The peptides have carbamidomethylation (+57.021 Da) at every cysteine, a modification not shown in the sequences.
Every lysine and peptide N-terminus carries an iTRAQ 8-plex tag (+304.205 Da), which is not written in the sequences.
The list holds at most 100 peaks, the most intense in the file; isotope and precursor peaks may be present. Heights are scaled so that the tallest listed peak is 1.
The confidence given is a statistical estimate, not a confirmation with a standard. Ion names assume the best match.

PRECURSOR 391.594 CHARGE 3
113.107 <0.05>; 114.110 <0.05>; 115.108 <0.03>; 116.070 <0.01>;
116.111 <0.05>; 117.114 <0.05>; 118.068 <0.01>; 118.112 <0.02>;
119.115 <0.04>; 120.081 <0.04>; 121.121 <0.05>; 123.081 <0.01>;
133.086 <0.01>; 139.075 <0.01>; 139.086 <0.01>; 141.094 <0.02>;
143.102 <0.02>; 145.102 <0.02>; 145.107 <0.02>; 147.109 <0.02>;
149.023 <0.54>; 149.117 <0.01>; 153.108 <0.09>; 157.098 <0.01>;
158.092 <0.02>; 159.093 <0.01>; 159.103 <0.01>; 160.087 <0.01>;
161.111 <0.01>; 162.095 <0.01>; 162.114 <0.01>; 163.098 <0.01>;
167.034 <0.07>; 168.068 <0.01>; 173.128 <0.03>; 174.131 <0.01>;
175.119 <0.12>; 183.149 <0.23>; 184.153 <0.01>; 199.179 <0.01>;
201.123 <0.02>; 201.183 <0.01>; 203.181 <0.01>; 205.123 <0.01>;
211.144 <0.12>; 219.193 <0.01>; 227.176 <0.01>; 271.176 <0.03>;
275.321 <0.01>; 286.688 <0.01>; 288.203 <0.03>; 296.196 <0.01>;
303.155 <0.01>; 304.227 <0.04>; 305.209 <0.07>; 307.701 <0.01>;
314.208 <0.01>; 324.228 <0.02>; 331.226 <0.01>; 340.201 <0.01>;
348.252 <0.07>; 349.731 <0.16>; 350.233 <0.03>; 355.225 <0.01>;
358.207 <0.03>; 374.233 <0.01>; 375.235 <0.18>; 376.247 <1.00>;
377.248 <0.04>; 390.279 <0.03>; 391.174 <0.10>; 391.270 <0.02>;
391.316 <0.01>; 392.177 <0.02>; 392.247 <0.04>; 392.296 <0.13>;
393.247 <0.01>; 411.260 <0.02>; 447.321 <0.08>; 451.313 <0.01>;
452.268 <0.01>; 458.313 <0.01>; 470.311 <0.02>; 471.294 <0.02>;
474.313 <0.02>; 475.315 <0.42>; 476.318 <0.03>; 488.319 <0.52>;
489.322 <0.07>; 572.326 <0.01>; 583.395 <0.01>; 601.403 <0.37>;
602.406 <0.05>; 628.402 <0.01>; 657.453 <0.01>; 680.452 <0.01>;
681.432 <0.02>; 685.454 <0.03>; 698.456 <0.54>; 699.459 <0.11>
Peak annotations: 175.12 [y(1)] | 288.20 [y(2)] | 375.24 [y(3)] | 488.32 [y(4)] | 601.40 [y(5)] | 698.46 [y(6)] | 349.73 [y(6) 2+] | 376.25 [b(1)] | 475.32 [b(2)] | 685.45 [b(4)] | 158.09 [y(1)-NH3] | 271.18 [y(2)-NH3] | 358.21 [y(3)-NH3] | 470.31 [y(4)-H2O] | 471.29 [y(4)-NH3] | 583.40 [y(5)-H2O] | 680.45 [y(6)-H2O] | 681.43 [y(6)-NH3] | 348.25 [a(1)] | 447.32 [a(2)] | 173.13 [LS-CO internal] | 183.15 [PL-CO internal] | 199.18 [LL-CO internal] | 201.12 [LS internal] | 211.14 [PL internal] | 227.18 [LL internal] | 296.20 [LLS-H2O internal] | 314.21 [LLS internal] | 324.23 [PLL internal] | 411.26 [PLLS internal] | 113.11 [tag reporter] | 114.11 [tag reporter] | 115.11 [tag reporter] | 116.11 [tag reporter] | 117.11 [tag reporter] | 118.11 [tag reporter] | 119.12 [tag reporter] | 121.12 [tag reporter] | 174.13 [LS-CO internal isotope] | 184.15 [PL-CO internal isotope] | 350.23 [y(6) 2+ isotope] | 377.25 [b(1) isotope] | 476.32 [b(2) isotope] | 489.32 [y(4) isotope] | 602.41 [y(5) isotope] | 699.46 [y(6) isotope]
Candidate: AVPLLSLR, probability 0.99
Calculated monoisotopic mass: 1171.7595 Da
Protein: Uncharacterized protein (PTTT1_LOCUS50087, A0A8J9SGB2)
Taxon: Phaeodactylum tricornutum
Observed mass: 1171.760 Da
Stretches of unproven order: none

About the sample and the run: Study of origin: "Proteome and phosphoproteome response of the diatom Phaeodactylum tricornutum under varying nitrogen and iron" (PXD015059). The sample was sourced from Phaeodactylum tricornutum. The sample: material: cells. The digestion used trypsin. Measured on LTQ Orbitrap Velos.